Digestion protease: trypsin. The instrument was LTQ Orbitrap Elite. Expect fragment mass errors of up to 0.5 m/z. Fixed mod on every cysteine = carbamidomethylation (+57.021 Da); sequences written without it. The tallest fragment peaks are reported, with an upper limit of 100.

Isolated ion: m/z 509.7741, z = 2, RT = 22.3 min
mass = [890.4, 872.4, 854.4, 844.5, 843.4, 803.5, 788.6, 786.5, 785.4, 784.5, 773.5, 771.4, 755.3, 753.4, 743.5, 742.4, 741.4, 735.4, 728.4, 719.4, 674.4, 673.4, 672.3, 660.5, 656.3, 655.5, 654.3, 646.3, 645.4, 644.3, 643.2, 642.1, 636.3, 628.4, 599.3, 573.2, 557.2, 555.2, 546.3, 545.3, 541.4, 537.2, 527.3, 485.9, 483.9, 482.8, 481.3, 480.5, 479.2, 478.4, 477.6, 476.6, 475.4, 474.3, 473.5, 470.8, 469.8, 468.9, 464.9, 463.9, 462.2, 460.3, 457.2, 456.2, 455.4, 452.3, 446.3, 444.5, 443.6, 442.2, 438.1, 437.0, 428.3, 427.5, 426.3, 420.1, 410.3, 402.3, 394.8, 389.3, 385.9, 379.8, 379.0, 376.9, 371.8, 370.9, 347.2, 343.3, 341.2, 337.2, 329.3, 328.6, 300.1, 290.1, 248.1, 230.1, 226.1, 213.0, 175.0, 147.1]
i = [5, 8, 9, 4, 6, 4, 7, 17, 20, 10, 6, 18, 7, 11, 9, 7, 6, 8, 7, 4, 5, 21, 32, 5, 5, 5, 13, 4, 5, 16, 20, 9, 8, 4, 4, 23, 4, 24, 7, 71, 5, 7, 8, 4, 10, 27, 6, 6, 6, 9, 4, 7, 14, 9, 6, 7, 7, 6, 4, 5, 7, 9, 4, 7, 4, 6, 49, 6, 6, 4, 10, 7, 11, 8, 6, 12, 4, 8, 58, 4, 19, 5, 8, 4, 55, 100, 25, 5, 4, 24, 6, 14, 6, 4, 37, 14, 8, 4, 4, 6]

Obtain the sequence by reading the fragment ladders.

A neutral mass of 1017.534 Da follows from the precursor at m/z 509.7741 with charge 2+.

y fragments, read from the C-terminus, starting with one water and one proton (19.018):
y1 147.1: +128.1 = K/Q
y2 248.1: +101.0 = T
y3 347.2: +99.1 = V
y4 446.3: +99.1 = V
y5 545.3: +99.0 = V
y6 673.4: +128.1 = K/Q
y7 788.6: +115.2 = D
The whole peptide (MH+) lies 229.9 above the last y ion, matching a gap, perhaps D + D, or E + T, or M + V

Reading from the N-terminal end, the b series starts at a proton (1.007):
b(n) 474.3: +473.3 = residues not identified by this step
b(n) 573.2: +98.9 = V
b(n) 672.3: +99.1 = V
b(n) 771.4: +99.1 = V
b(n) 872.4: +101.0 = T
From the end of the b ladder to the whole peptide (MH+, less water): 128.1 = K/Q

Result: [229.9]D(K/Q)VVVT(K/Q), incomplete where a mass is shown.

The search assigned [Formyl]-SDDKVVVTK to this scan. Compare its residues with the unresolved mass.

229.9 = [Formyl]-SD (calculated 230.054)
Total: 1017.534 Da calculated, 1017.534 Da from the precursor.

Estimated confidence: strong, 85%
Ions assigned: 147.1 = y1, 248.1 = y2, 347.2 = y3, 446.3 = y4, 545.3 = y5, 673.4 = y6, 788.6 = y7, 394.8 = y7++, 474.3 = b4, 573.2 = b5, 672.3 = b6, 771.4 = b7, 872.4 = b8, 230.1 = y2-H2O, 428.3 = y4-H2O, 213.0 = b2-H2O, 456.2 = b4-H2O, 555.2 = b5-H2O, 654.3 = b6-H2O, 753.4 = b7-H2O, 854.4 = b8-H2O, 546.3 = y5 M+1, 674.4 = y6 M+1